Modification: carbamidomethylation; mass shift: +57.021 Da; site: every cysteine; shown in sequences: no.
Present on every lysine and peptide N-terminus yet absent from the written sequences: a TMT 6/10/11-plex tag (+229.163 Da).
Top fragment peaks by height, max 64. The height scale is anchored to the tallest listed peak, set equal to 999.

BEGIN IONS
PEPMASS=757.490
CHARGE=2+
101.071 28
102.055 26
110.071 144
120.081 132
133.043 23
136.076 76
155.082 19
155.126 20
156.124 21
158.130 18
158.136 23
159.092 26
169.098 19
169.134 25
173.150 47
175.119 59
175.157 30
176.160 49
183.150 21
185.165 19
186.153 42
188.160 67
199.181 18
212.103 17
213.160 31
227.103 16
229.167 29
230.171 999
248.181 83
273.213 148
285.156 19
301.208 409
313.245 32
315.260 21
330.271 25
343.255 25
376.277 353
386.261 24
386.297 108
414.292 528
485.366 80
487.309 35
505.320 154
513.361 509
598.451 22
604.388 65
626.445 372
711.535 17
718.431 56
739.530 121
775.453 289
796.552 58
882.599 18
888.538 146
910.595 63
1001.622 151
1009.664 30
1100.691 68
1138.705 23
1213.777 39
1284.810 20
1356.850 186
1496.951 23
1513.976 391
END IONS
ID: ALVLIGNVEK
Posterior probability: 99%
PTMs: only the fixed ones
Calculated monoisotopic mass: 1512.9645 Da
Cleavages seen: 9 of 9
Protein match: Long-chain-fatty-acid--CoA ligase 5 (ACSL5, Q9ULC5)
Measured neutral mass: 1512.965 Da
Order not shown by the fragments: none
Assignments:
376.277 → y(1)
505.320 → y(2)
604.388 → y(3)
718.431 → y(4)
775.453 → y(5)
888.538 → y(6)
1001.622 → y(7)
1100.691 → y(8)
1213.777 → y(9)
301.208 → b(1)
414.292 → b(2)
513.361 → b(3)
626.445 → b(4)
739.530 → b(5)
796.552 → b(6)
910.595 → b(7)
1009.664 → b(8)
1138.705 → b(9)
487.309 → y(2)-H2O
273.213 → a(1)
386.297 → a(2)
485.366 → a(3)
598.451 → a(4)
711.535 → a(5)
882.599 → a(7)
1513.976 → precursor
185.165 → internal LV-CO
213.160 → internal LV
285.156 → internal IGN
102.055 → E immonium
230.171 → tag ion

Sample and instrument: Species of origin: Homo sapiens. Recorded for this sample: strain: iPSC line with NKX2-1 GFP and SFTPC tdTomato reporters; material: iPSC-derived alveolar epithelial type 2 cells; genotype: doxycycline-inducible KRAS G12D in AAVS1; extract: whole proteome; tmt mix: doxycycline vs vehicle. Cleavage enzyme: trypsin. MS instrument: Q Exactive HF-X. Charge deconvolution was applied to those fragments whose charge was readable.